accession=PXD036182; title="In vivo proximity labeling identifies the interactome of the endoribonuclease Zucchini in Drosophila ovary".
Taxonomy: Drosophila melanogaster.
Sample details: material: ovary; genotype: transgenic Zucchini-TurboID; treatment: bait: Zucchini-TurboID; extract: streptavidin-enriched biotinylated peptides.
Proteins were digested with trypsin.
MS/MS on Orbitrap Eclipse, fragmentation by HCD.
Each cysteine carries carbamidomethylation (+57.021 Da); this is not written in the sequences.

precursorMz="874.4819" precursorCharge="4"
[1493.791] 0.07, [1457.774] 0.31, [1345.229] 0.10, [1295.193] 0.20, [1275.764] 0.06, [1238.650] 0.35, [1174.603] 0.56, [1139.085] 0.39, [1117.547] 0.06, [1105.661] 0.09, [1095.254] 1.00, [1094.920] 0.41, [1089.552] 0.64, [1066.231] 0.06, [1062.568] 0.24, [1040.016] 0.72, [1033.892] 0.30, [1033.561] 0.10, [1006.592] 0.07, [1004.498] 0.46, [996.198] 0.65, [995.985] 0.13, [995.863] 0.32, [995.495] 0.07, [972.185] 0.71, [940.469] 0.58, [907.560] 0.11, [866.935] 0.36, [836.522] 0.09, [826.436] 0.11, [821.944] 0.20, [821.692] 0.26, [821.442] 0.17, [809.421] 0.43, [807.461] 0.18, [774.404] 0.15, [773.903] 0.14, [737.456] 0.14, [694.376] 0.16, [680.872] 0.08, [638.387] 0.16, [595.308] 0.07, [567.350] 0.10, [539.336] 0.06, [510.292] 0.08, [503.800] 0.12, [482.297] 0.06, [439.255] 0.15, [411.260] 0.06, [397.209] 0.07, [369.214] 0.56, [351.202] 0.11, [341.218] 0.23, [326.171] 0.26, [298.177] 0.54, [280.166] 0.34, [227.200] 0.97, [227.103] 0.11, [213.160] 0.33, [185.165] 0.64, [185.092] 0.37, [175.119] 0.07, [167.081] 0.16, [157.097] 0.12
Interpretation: VLPSIAPEVLKAVVAQFDAGELITQREMVSQR (prob. 99%)
Elemental formula: C155H260N42O47S
Explained intensity: 85%
Bond coverage: 19 of 31
Source protein: Prohibitin 1 (Phb1, P24156)
Residues: 118-149
Organism: Drosophila melanogaster
Observed mass: 3493.898 Da
Peak identities: y1 175.119; y11²⁺ 680.872; y13²⁺ 773.903; y14²⁺ 809.421; y15²⁺ 866.935; y16²⁺ 940.469; y17²⁺ 1004.498; y18²⁺ 1040.016; y19²⁺ 1089.552; y20²⁺ 1139.085; y21²⁺ 1174.603; y22²⁺ 1238.650; y23²⁺ 1295.193; y26²⁺ 1457.774; y26³⁺ 972.185; y27³⁺ 995.863; y28³⁺ 1033.561; y29³⁺ 1062.568; y30³⁺ 1094.920; y30⁴⁺ 821.442; b2 213.160; b8 807.461; y9-NH3 1117.547; y17-H2O²⁺ 995.495; y17-NH3²⁺ 995.985; a2 185.165; int(PS-CO) 157.097; int(PS-H2O) 167.081; int(PS) 185.092; int(PE) 227.103; int(LPS-H2O) 280.166; int(LPS) 298.177; int(PEV) 326.171; int(AVVA) 341.218; int(PSIA) 369.214; int(APEV) 397.209; int(LPSI) 411.260; int(PEVL) 439.255; int(PEVLK) 567.350; int(PSIAPE) 595.308; int(PEVLKA) 638.387; y13²⁺ M+1 774.404; y30⁴⁺ M+1 821.692; y30⁴⁺ M+2 821.944; y27³⁺ M+1 996.198; y28³⁺ M+1 1033.892; y30³⁺ M+1 1095.254